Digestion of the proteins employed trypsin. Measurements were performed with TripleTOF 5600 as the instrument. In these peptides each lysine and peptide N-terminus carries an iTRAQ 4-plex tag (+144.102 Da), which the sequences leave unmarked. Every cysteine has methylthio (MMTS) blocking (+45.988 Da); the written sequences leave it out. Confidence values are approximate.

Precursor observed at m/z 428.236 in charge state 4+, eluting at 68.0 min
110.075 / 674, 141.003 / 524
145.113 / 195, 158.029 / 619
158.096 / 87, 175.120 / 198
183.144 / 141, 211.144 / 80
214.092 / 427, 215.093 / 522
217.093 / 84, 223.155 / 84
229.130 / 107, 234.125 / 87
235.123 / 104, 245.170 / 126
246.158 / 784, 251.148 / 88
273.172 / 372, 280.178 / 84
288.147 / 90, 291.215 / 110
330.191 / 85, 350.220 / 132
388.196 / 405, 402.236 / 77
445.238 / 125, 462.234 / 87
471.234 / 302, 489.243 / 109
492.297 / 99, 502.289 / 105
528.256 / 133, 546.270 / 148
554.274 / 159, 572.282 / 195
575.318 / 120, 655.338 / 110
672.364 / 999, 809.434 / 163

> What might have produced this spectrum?
QDTTVVIHPLTDAR (99%)

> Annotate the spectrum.
175.120 y1; 246.158 y2; 462.234 y4; 575.318 y5; 672.364 y6; 809.434 y7; 273.172 b1; 388.196 b2; 489.243 b3; 158.096 y1-NH3; 229.130 y2-NH3; 655.338 y6-NH3; 502.289 y9-H2O++; 471.234 b3-H2O; 572.282 b4-H2O; 245.170 a1; 211.144 internal-PL; 350.220 internal-VIH; 110.075 imm. H